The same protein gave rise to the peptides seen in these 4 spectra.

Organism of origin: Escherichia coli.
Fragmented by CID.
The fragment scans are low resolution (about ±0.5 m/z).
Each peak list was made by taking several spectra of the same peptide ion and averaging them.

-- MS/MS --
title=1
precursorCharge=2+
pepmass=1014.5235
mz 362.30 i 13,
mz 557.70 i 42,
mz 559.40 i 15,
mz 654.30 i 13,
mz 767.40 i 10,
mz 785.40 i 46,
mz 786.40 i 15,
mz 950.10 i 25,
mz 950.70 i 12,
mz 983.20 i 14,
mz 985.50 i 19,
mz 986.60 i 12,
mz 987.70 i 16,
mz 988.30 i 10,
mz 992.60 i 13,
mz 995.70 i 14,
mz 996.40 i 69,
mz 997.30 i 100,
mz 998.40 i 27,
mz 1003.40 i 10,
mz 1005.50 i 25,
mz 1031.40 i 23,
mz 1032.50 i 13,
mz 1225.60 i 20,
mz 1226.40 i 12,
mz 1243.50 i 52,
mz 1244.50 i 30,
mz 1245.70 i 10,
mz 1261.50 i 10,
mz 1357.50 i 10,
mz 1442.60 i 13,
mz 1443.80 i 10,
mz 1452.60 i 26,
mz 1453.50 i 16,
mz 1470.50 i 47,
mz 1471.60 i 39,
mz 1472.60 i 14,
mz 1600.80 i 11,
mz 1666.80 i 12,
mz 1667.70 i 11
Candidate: EAARPEITYPDNLPVSQK
Posterior probability: 99%
Matched peaks:
997.30: y9
1243.50: b11
1470.50: b13
785.40: y7
1471.60: b13 isotope
1244.50: b11 isotope
998.40: y9 isotope
1452.60: b13-H2O
950.10: y17²⁺
1005.50: prec-H2O²⁺
1031.40: b9
1225.60: b11-H2O
1453.50: b13-H2O isotope
786.40: y7 isotope
1032.50: b9 isotope
1442.60: a13
654.30: b6
362.30: y3
1666.80: b15
1226.40: b11-H2O isotope
1667.70: b15 isotope
1600.80: y14
1261.50: y11
1003.40: a9
767.40: b7
1357.50: b12

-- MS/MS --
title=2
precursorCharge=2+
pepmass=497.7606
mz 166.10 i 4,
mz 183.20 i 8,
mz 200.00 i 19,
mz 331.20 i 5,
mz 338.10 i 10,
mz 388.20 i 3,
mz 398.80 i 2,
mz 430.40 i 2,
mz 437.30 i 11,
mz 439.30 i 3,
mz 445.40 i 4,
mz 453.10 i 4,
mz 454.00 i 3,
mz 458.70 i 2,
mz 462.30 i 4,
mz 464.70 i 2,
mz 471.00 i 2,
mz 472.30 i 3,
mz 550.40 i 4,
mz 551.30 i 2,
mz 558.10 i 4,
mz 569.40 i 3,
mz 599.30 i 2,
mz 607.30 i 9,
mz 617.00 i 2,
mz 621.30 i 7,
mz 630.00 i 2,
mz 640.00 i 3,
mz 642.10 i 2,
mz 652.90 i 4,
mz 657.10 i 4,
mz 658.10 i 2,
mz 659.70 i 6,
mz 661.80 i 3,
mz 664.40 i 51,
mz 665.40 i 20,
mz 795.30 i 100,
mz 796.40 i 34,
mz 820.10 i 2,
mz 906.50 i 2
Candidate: AQMGGLVYR
Posterior probability: 99%
Matched peaks:
795.30: y7
664.40: y6
796.40: y7 isotope
665.40: y6 isotope
200.00: b2
437.30: y3
338.10: y2
607.30: y5
183.20: b2-NH3
331.20: b3
462.30: y8²⁺
558.10: b6
550.40: y4
388.20: b4
906.50: y8-NH3

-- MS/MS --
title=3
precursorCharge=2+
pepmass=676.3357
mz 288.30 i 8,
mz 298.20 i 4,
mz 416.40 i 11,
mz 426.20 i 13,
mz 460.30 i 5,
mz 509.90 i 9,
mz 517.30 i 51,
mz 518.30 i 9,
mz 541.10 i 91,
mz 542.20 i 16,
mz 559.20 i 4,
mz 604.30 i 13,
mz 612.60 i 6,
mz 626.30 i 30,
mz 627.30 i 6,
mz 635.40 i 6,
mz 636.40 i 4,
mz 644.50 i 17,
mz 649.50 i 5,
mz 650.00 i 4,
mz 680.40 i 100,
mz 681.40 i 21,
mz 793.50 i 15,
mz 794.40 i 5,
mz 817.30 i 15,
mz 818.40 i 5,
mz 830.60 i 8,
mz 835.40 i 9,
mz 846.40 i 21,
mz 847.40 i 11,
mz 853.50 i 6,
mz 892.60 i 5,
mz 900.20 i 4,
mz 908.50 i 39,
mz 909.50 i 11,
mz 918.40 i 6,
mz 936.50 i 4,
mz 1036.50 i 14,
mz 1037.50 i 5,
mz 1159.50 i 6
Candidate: EWQDIYTQLR
Posterior probability: 99%
Matched peaks:
680.40: y5
541.10: b4-H2O
517.30: y4
908.50: y7
681.40: y5 isotope
793.50: y6
817.30: b6-H2O
1036.50: y8
426.20: b3-H2O
909.50: y7 isotope
416.40: y3
835.40: b6
509.90: y8-H2O²⁺
518.30: y4 isotope
918.40: b7-H2O
1159.50: b9-H2O
794.40: y6 isotope
1037.50: y8 isotope
298.20: b2-H2O
936.50: b7
559.20: b4

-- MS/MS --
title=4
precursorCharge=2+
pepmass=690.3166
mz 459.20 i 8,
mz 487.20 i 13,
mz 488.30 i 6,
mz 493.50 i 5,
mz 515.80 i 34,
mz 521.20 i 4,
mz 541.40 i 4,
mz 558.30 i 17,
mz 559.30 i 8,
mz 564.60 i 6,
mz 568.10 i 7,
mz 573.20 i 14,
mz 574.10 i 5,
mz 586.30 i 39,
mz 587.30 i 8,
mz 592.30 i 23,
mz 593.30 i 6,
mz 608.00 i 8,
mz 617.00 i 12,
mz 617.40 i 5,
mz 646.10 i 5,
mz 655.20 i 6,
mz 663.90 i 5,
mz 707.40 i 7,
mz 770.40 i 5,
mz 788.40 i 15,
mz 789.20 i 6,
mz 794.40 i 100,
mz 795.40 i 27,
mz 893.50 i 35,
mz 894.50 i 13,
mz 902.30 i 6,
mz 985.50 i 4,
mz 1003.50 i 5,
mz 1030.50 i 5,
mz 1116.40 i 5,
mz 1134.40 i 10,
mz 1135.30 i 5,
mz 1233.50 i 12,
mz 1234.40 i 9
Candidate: FSDHVSDNTMVK
Posterior probability: 99%
Matched peaks:
794.40: y7
586.30: b5
893.50: y8
515.80: y9²⁺
795.40: y7 isotope
592.30: y5
558.30: a5
788.40: b7
573.20: y10²⁺
487.20: b4
894.50: y8 isotope
1233.50: b11
617.00: y11²⁺
1134.40: b10
1234.40: b11 isotope
459.20: a4
587.30: b5 isotope
707.40: y6
593.30: y5 isotope
902.30: b8
1116.40: b10-H2O
770.40: b7-H2O
1030.50: y9
1135.30: b10 isotope
1003.50: b9
985.50: b9-H2O

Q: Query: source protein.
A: ATP-dependent RNA helicase HrpA (hrpA, P43329).

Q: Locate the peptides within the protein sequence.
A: EAARPEITYPDNLPVSQK (65-82), FSDHVSDNTMVK (160-171), EWQDIYTQLR (593-602), AQMGGLVYR (1187-1195).

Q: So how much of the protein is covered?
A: 4% of the protein: 49 of 1300 residues.